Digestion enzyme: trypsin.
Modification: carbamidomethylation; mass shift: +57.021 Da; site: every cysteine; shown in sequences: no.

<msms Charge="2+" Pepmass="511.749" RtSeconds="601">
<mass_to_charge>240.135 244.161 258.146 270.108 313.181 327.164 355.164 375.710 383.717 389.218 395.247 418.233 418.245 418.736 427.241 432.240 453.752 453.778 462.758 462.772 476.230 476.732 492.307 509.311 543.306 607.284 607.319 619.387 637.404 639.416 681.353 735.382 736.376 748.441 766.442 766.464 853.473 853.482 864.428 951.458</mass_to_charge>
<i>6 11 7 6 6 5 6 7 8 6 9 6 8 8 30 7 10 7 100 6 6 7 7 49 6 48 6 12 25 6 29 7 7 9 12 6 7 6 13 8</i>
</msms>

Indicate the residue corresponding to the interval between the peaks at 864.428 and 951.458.
gap=87.030; residue=serine (S); residue mass=87.032

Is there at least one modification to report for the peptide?
Reportable modification: yes; phosphorylation on S7.

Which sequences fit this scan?
ASEKPVS[Phospho]PK (0.99)

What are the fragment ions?
240.135 (internal EK-H2O), 258.146 (internal EK), 270.108 (b3-H2O), 313.181 (y3-H3PO4), 427.241 (y8-H3PO4++), 462.758 (prec-H3PO4++), 476.230 (y8++), 509.311 (y5-H3PO4), 607.284 (y5), 637.404 (y6-H3PO4), 681.353 (b7-H3PO4), 735.382 (y6), 766.442 (y7-H3PO4), 853.482 (y8-H3PO4), 864.428 (y7), 951.458 (y8)